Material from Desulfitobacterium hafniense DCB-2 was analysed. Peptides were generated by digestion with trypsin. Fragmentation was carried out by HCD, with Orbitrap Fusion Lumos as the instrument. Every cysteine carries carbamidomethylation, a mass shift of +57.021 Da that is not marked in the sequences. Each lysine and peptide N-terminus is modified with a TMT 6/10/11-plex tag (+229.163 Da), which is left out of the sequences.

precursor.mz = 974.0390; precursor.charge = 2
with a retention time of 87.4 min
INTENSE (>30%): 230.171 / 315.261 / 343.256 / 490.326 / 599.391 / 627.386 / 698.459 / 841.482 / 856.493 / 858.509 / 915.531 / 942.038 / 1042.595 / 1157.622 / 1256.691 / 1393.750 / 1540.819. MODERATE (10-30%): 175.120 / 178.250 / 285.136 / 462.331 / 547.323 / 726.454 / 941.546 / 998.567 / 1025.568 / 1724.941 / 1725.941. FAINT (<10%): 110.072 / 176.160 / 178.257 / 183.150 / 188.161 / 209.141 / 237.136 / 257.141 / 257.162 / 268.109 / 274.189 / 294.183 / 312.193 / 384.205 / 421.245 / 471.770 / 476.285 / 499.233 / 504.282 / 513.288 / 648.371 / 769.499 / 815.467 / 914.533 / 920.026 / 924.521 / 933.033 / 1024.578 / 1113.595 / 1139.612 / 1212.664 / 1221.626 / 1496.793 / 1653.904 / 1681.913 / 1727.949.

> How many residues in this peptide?
Residues: 15.

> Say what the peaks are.
175.120  y1 +R
274.189  y2 +V
476.285  y4 +TT
547.323  y5 +A
648.371  y6 +T
858.509  y8 +PI
1221.626  y11 +DTM[+15.9949]
343.256  b1 +I
490.326  b2 +F
627.386  b3 +H
726.454  b4 +V
841.482  b5 +D
257.162  y2-NH3
421.245  y8-NH3++
941.546  y9-CH4SO
1042.595  y10-CH4SO
1157.622  y11-CH4SO
1256.691  y12-CH4SO
1393.750  y13-CH4SO
1540.819  y14-CH4SO
924.521  b6-H2O
1025.568  b7-CH4SO
315.261  a1
462.331  a2
599.391  a3
698.459  a4
942.038  p-CH4SO++
294.183  int(PIT-H2O)
312.193  int(PIT)
384.205  int(FHV)
499.233  int(FHVD)
110.072  Imm-H
230.171  whole tag

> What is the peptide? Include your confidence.
1. IFHVDTM[+15.9949]PITATTVR, probability 99%

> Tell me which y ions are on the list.
y1, y2, y4, y5, y6, y8 and y11.

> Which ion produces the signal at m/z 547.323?
The peak at m/z 547.323 is assigned to y5, which represents the last 5 residues (ATTVR), charge 1+.

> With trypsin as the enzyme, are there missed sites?
Missed cleavages: none.

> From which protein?
Aspartate-semialdehyde dehydrogenase (asd, B8FQZ0), residues 218 to 232.